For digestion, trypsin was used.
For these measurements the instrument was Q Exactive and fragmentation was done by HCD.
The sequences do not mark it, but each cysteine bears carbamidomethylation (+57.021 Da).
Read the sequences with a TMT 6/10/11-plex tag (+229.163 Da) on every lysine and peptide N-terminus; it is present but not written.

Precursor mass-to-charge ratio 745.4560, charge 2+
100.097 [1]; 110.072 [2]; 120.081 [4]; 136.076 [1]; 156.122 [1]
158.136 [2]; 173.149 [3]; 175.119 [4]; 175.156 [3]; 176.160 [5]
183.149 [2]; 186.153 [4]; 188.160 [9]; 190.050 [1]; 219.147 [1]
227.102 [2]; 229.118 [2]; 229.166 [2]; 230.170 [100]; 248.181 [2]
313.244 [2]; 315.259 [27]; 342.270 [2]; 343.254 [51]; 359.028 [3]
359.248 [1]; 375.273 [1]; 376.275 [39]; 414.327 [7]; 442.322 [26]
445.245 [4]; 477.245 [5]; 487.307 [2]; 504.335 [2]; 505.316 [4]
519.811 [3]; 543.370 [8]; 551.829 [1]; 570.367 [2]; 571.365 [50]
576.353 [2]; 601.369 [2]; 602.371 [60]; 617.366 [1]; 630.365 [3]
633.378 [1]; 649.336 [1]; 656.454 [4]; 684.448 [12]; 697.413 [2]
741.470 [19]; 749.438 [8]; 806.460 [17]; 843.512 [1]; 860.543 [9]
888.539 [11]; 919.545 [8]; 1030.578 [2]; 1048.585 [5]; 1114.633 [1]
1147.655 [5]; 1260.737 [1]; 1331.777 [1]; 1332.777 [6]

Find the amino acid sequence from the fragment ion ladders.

The precursor has m/z 745.4560 and charge 2+, which gives a neutral mass of 1488.897 Da.

For the y series, read from the C-terminus and start from water plus a proton (19.018):
y1 376.275: +357.257 = K(+229.16)
y2 505.316: +129.041 = E
y3 602.371: +97.055 = P
y4 749.438: +147.067 = F
y5 806.460: +57.022 = G
y6 919.545: +113.085 = L/I
y7 1048.585: +129.040 = E
y8 1147.655: +99.070 = V
From the last y ion to the intact peptide (MH+): 342.25 = L/I with the terminal +229.16

b ions: N-terminus first, starting mass one proton (1.007):
b1 343.254: +342.247 = L/I with the terminal +229.16
b2 442.322: +99.068 = V
b3 571.365: +129.043 = E
b4 684.448: +113.083 = L/I
b5 741.470: +57.022 = G
b6 888.539: +147.069 = F
b8 1114.633: +226.094 = a mass that would fit E + P
The whole peptide (MH+ - H2O) lies 357.26 above the last b ion, matching K(+229.16)

The matching peptide is LVEIGFPEK; 1488.896 Da is its calculated mass. The mass differences alone cannot distinguish L from I.

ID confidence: secure, 99%
Ions assigned:
  120.081 Imm-F
  227.102 int(PE)
  229.118 int(VE)
  230.170 intact tag
  315.259 a1
  343.254 b1
  359.248 y1-NH3
  376.275 y1
  414.327 a2
  442.322 b2
  487.307 y2-H2O
  505.316 y2
  543.370 a3
  571.365 b3
  602.371 y3
  656.454 a4
  684.448 b4
  741.470 b5
  749.438 y4
  806.460 y5
  860.543 a6
  888.539 b6
  919.545 y6
  1030.578 y7-H2O
  1048.585 y7
  1114.633 b8
  1147.655 y8